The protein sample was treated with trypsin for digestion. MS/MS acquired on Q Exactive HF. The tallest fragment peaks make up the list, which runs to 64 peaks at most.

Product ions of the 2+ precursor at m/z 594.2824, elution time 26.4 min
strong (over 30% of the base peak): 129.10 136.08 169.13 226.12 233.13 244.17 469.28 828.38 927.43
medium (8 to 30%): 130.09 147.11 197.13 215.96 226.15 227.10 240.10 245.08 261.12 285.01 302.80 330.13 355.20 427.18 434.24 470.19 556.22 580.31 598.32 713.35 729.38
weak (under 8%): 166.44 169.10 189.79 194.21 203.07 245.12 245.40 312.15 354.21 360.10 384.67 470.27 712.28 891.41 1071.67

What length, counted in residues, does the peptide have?
Its length is 10 residues.

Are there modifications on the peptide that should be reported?
No, none.

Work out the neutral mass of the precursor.
(m/z − 1.00728) × 2 = 1186.550 Da.

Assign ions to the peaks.
y1-H2O = 129.10, y1-NH3 = 130.09, Imm-Y = 136.08, y1 = 147.11, internal PV-CO = 169.13, internal PV = 197.13, internal PQ = 226.12, y2-H2O = 226.15, internal EP = 227.10, a2 = 233.13, y2 = 244.17, internal DE = 245.08, b2 = 261.12, internal PVD = 312.15, internal VDD = 330.13, y3-NH3 = 355.20, internal DDE = 360.10, internal PVDD = 427.18, y4 = 469.28, internal DEPQ = 470.19, internal PVDDE = 556.22, y5-H2O = 580.31, y5 = 598.32, y6 = 713.35, y7 = 828.38, y8 = 927.43

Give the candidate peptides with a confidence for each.
YPVDDEPQPK, probability 99%

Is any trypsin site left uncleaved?
No.

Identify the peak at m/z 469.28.
The ion observed at m/z 469.28 is y4. It represents the last 4 residues (PQPK), charge 1+.